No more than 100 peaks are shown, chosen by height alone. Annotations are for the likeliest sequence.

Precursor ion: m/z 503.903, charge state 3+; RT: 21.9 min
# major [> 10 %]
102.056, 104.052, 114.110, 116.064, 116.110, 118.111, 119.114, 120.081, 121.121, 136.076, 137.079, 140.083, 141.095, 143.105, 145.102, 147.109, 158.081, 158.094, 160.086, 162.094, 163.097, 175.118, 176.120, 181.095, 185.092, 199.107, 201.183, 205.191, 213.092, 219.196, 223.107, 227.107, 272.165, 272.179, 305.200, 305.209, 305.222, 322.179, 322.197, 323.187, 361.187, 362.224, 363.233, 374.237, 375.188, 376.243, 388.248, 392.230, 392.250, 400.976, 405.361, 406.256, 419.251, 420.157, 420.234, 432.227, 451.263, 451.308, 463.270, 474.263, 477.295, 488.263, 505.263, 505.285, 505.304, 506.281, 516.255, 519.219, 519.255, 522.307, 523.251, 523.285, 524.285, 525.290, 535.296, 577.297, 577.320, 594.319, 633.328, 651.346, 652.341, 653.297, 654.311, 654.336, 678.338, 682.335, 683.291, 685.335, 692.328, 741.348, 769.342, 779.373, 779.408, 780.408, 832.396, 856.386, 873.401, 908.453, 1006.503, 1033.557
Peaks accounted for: y1 175.118; immonium Y 136.076; reporter ion 116.110; reporter ion 121.121; reporter ion 114.110; reporter ion 118.111; y5 519.255; b1 392.250; y8 856.386; y3 361.187; b2 523.285; y4 432.227; y1-17 158.094; reporter ion 119.114; immonium Y+i 137.079; b2+i 524.285; immonium M 104.052; b3 654.336; y3(2+) 181.095; y7 769.342; y1+i 176.120; b4 741.348
Best candidate: [iTRAQ8plex]-SMMSSYSAADR
Confidence: near certain
Mods: an iTRAQ 8-plex tag on the N-terminus; Molecular formula: C54[13C]7H100N17[15N]O22S2; Intensity explained: 28%; Bond coverage: 8 of 10; Source protein: SON DNA and RNA binding protein (SON, A0ABI7YXJ5); Taxon: Felis catus; Residues the ladder does not order: S5-Y6, A9-D10

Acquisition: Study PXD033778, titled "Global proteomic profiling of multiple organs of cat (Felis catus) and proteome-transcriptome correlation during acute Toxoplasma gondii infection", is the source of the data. The origin of the sample is Felis catus. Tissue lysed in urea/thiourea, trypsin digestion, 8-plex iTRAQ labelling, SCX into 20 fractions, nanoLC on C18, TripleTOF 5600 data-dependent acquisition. Experimental condition: time: 7 days post-infection. The proteins underwent trypsin digestion. Source instrument: TripleTOF 5600.